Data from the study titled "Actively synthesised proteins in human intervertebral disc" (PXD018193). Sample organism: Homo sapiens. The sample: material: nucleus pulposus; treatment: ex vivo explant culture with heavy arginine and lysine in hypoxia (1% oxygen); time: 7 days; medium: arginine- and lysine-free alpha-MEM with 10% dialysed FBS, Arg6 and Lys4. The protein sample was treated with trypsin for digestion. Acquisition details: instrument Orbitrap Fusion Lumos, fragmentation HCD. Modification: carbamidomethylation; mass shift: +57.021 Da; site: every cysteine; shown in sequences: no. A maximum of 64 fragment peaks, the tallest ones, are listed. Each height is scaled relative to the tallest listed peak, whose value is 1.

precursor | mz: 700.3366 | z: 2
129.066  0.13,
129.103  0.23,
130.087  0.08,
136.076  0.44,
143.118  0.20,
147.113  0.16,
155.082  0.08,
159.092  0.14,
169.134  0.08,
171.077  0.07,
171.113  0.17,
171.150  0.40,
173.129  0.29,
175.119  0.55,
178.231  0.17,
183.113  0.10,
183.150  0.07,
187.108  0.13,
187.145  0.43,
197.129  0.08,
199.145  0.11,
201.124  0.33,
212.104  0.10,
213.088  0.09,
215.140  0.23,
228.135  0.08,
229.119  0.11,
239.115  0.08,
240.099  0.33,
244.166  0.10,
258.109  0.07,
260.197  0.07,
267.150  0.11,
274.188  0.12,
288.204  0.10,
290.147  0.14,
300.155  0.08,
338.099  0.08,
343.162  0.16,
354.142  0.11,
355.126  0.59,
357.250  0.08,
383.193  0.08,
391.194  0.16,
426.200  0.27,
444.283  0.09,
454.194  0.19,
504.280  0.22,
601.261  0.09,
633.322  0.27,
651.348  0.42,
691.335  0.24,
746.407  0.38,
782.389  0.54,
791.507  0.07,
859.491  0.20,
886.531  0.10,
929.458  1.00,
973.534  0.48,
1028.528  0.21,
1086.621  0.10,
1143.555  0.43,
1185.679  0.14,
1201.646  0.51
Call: QQDVFMFLTN[+0.9840]R [0.99]
Modifications: deamidation on N10
Elemental formula: C62H94N16O19S
Precursor mass error: -1.1 ppm
Backbone bonds with an ion: 9 of 10
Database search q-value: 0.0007
Protein match: Procollagen-lysine,2-oxoglutarate 5-dioxygenase 1 (PLOD1, Q02809)
Observed mass: 1398.659 Da
Fragment annotation:
| m/z | ion |
|---|---|
| 175.119 | y1 |
| 239.115 | b2-H2O |
| 240.099 | b2-NH3 |
| 290.147 | y2 |
| 343.162 | QDV internal |
| 354.142 | b3-H2O |
| 355.126 | b3-NH3 |
| 391.194 | y3 |
| 454.194 | b4-NH3 |
| 504.280 | y4 |
| 601.261 | b5-NH3 |
| 651.348 | y5 |
| 691.335 | precursor-H2O++ |
| 782.389 | y6 |
| 929.458 | y7 |
| 1028.528 | y8 |
| 1143.555 | y9 |